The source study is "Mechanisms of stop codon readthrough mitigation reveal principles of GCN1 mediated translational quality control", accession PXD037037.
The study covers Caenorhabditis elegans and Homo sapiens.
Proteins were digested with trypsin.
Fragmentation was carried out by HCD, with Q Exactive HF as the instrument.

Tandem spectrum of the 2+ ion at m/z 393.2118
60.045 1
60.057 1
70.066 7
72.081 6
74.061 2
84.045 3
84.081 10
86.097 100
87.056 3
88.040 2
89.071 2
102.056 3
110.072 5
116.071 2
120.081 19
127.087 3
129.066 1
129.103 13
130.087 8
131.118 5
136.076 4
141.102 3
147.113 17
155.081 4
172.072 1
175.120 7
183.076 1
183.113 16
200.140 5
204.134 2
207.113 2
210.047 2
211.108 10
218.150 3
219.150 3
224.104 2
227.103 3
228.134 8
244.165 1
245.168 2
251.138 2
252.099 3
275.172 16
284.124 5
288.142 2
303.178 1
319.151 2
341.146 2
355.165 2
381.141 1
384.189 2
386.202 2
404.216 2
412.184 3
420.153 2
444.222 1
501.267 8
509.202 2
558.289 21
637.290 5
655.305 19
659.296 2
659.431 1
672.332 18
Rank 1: LNGPEGAK 0.99
Modifications: none | Molecular formula: C33H56N10O12 | Calculated monoisotopic mass: 784.4079 Da | Intensity explained: 72% | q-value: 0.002
What each peak is: y1 +K 147.113, y2 +A 218.150, y3 +G 275.172, y4 +E 404.216, y5 +P 501.267, y5²⁺ 251.138, y6 +G 558.289, y7 +N 672.332, b2 +LN 228.134, y1-H2O 129.103, y1-NH3 130.087, y4-H2O 386.202, y7-NH3 655.305, b2-NH3 211.108, a2 200.140, internal GP-CO 127.087, internal GA 129.066, internal GP 155.081, internal NG 172.072, internal PE 227.103, internal GPE 284.124, internal GPEG 341.146, internal PEGA 355.165, Imm-P 70.066, Imm-E-H2O 84.045, Imm-K-NH3 84.081, Imm-L/I 86.097, Imm-N 87.056, Imm-E 102.056